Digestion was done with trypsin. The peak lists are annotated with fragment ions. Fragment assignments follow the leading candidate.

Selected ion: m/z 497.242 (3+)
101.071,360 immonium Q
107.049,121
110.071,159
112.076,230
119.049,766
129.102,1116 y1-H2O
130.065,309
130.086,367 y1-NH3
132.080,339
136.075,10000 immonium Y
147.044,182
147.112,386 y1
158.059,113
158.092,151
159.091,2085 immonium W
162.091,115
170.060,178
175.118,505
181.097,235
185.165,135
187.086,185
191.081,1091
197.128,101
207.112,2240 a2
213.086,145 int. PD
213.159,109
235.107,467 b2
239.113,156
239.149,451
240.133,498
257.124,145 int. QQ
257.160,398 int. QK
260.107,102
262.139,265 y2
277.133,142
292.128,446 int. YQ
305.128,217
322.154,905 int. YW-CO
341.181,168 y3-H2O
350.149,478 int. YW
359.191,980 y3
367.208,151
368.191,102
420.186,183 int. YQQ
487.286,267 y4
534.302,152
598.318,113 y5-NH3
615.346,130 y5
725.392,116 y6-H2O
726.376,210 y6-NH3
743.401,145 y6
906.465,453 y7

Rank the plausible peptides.
YAYWYQQKPDK, near certain

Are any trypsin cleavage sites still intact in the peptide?
None.

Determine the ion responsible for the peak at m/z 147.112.
The peak at m/z 147.112 comes from y1, that is, the last residue (K), charge 1+.

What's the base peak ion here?
m/z 136.075 is identified as immonium Y, representing the immonium ion of tyrosine.